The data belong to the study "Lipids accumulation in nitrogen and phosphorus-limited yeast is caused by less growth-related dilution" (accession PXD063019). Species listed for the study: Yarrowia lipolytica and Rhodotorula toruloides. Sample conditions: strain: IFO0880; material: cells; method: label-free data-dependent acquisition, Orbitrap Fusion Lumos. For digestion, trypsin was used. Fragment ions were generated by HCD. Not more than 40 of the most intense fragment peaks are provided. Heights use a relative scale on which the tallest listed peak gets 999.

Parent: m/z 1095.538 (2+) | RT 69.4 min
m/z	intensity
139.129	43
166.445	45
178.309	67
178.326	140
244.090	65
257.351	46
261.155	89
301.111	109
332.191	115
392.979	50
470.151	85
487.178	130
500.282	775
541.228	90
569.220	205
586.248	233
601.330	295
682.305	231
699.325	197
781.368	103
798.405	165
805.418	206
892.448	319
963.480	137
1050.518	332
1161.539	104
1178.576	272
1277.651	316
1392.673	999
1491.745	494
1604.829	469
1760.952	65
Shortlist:
* DANEGVLVDVQSASGFTPAANK, confident
Molecular formula: C93H148N26O35
Bond coverage: 15 of 21
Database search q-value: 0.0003
Marked peaks:
* 244.09 = internal-NE
* 261.16 = y2
* 301.11 = b3
* 332.19 = y3
* 470.15 = b5-NH3
* 487.18 = b5
* 500.28 = y5
* 569.22 = b6-NH3
* 586.25 = b6
* 601.33 = y6
* 682.31 = b7-NH3
* 699.33 = b7
* 781.37 = b8-NH3
* 798.41 = b8
* 805.42 = y8
* 892.45 = y9
* 963.48 = y10
* 1050.52 = y11
* 1161.54 = y12-NH3
* 1178.58 = y12
* 1277.65 = y13
* 1392.67 = y14
* 1491.75 = y15
* 1604.83 = y16